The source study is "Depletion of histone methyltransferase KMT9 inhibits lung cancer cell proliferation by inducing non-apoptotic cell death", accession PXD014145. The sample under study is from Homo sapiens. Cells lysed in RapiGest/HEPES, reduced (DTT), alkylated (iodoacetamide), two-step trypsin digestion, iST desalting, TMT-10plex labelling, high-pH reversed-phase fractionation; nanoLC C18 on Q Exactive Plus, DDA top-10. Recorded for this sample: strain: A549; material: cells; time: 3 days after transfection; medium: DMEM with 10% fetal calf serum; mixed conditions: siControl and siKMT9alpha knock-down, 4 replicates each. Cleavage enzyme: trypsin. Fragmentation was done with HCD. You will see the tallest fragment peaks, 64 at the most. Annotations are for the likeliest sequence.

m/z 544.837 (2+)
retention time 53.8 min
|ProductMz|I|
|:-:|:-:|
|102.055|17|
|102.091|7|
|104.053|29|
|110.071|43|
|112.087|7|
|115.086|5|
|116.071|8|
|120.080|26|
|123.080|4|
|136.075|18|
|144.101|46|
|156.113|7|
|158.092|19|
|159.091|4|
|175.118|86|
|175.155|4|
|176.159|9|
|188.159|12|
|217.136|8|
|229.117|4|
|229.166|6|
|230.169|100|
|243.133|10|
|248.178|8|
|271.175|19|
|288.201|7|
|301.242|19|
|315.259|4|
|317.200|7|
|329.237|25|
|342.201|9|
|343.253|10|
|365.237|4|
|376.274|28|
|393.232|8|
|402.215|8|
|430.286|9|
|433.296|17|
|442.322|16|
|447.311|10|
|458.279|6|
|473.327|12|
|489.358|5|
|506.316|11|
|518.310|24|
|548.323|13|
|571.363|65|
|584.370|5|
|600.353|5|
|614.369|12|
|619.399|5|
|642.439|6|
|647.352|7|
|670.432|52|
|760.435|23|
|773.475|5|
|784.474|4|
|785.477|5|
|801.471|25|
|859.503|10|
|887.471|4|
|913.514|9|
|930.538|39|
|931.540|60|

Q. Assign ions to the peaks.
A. 175.12 (y(1) +R), 288.20 (y(2) +L), 518.31 (y(4) +VM), 647.35 (y(5) +E), 760.44 (y(6) +L), 329.24 (b(1) +(tmt)-V), 442.32 (b(2) +L), 571.36 (b(3) +E), 670.43 (b(4) +V), 801.47 (b(5) +M), 158.09 (y(1)-NH3), 271.18 (y(2)-NH3), 402.22 (y(3)-NH3), 301.24 (a(1)), 642.44 (a(4)), 773.48 (a(5)), 342.20 (int(LEV)), 102.06 (imm(E)), 104.05 (imm(M)), 112.09 (imm(R-NH3)), 230.17 (intact tag)

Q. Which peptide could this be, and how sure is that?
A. (tmt)-VLEVMLR, probability 99%